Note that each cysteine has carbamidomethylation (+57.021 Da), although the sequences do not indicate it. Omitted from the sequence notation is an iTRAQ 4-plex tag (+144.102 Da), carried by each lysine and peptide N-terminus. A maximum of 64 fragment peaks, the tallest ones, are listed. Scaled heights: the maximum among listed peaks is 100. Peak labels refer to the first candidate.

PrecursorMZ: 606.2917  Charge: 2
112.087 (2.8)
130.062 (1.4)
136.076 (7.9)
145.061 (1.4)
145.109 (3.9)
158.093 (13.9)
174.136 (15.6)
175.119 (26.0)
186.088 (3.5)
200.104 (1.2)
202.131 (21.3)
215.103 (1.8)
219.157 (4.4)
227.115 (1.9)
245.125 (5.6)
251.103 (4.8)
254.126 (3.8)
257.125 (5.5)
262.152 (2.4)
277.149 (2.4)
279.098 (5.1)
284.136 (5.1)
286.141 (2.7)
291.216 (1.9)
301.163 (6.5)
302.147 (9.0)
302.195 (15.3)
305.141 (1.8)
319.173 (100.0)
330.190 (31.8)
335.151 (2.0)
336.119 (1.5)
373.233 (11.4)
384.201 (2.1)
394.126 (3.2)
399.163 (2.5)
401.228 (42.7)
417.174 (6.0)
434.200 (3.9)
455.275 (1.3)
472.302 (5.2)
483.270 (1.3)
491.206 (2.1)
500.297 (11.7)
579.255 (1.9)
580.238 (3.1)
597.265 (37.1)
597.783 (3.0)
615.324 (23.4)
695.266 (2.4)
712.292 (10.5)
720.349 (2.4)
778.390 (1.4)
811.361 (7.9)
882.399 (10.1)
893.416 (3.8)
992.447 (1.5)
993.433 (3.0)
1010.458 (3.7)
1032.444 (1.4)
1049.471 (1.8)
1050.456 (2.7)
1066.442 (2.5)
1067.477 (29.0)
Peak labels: y3 at 319.173, b3 at 401.228, y5 at 597.265, b2 at 330.190, y1 at 175.119, b5 at 615.324, b1 at 202.131, a1 at 174.136, a2 at 302.195, y1-NH3 at 158.093, b4 at 500.297, a3 at 373.233, y6 at 712.292, y8 at 882.399, y3-NH3 at 302.147, imm Y at 136.076, y7 at 811.361, y3-H2O at 301.163, y4-NH3 at 417.174, y2-NH3 at 245.125, a4 at 472.302, internal DY at 279.098, internal DY-CO at 251.103, y4 at 434.200, intact tag at 145.109, b7 at 893.416, y9 at 1010.458, internal DYD at 394.126, y5-NH3 at 580.238, precursor-NH3²⁺ at 597.783, y9-NH3 at 993.433, imm R-NH3 at 112.087, internal AVD at 286.141, y6-NH3 at 695.266, y2 at 262.152, b3-NH3 at 384.201, y5-H2O at 579.255, internal VD at 215.103, internal YDG at 336.119, y9-H2O at 992.447, internal GS at 145.061, b6 at 778.390, b4-NH3 at 483.270, internal QA at 200.104
Interpretation: GQAVDYDGSR
Confidence in the match: almost certain, 99%
Precursor mass error: -1.0 ppm; Explained intensity: 86%; Bond coverage: 9 of 9; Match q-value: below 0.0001; Neutral mass: 1210.569 Da; Residues whose order the peaks leave open: none

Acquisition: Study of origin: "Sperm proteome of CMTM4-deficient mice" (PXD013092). The sample under study is from Mus musculus. Sample details: material: sperm; itraq mix: Cmtm4 knockout and wild type. Digest: trypsin. Data were collected on Q Exactive.